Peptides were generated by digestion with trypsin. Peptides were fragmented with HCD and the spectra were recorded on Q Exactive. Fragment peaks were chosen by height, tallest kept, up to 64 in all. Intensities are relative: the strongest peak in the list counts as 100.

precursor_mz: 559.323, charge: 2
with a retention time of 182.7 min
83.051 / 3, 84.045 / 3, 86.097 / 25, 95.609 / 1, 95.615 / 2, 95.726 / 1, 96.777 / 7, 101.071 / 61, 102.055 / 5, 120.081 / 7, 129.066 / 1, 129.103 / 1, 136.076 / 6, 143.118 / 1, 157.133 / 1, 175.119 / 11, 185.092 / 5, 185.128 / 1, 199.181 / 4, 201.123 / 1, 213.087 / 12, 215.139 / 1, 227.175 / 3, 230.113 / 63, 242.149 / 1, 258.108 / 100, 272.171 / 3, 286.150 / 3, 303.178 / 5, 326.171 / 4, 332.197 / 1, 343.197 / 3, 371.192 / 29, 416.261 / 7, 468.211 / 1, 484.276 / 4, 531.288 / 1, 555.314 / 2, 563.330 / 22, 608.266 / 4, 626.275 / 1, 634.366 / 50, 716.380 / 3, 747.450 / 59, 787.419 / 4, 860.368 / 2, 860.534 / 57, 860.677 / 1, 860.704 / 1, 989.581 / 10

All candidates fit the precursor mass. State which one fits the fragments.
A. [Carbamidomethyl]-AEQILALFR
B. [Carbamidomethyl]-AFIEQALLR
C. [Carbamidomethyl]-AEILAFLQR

C, sequence [Carbamidomethyl]-AEILAFLQR.

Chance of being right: 85%
Annotated peaks: 84.045 immonium E-H2O, 86.097 immonium L/I, 101.071 a1, 102.055 immonium E, 120.081 immonium F, 129.066 b1, 157.133 int(LA-CO), 175.119 y1, 185.128 int(LA), 199.181 int(IL-CO), 227.175 int(IL), 230.113 a2, 242.149 int(LQ), 258.108 b2, 286.150 y2-NH3, 303.178 y2, 332.197 int(LAF), 343.197 a3, 371.192 b3, 416.261 y3, 484.276 b4, 555.314 b5, 563.330 y4, 634.366 y5, 747.450 y6, 860.534 y7, 989.581 y8